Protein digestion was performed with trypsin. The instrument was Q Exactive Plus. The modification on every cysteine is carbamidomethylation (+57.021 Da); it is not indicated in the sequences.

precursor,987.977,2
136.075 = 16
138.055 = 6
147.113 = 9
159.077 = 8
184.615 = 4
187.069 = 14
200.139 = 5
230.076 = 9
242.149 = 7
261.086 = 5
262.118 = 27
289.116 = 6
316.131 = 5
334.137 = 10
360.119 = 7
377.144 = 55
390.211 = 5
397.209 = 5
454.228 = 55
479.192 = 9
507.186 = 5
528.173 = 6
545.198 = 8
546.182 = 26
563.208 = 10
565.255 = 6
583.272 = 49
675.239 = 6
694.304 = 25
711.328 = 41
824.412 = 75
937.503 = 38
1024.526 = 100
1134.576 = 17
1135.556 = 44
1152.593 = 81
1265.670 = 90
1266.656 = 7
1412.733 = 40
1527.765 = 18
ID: GEFNDFLQSILQEGSYK - 99%
Modifications: none
Formula: C89H131N21O30
Calculated monoisotopic mass: 1973.9371 Da
Share of listed intensity explained: 92%
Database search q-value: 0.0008
Peptide ends: one end was not made by the enzyme
Peak annotations: imm(Y) = 136.075; y1 = 147.113; a2 = 159.077; b2 = 187.069; int ND = 230.076; int LQ = 242.149; int FN = 262.118; b3-H2O = 316.131; b3 = 334.137; int FND = 377.144; y3 = 397.209; y4 = 454.228; b5-H2O = 545.198; b5-NH3 = 546.182; b5 = 563.208; y5-H2O = 565.255; y5 = 583.272; y6-NH3 = 694.304; y6 = 711.328; y7 = 824.412; y8 = 937.503; y9 = 1024.526; y10-H2O = 1134.576; y10-NH3 = 1135.556; y10 = 1152.593; y11 = 1265.670; y12 = 1412.733; y13 = 1527.765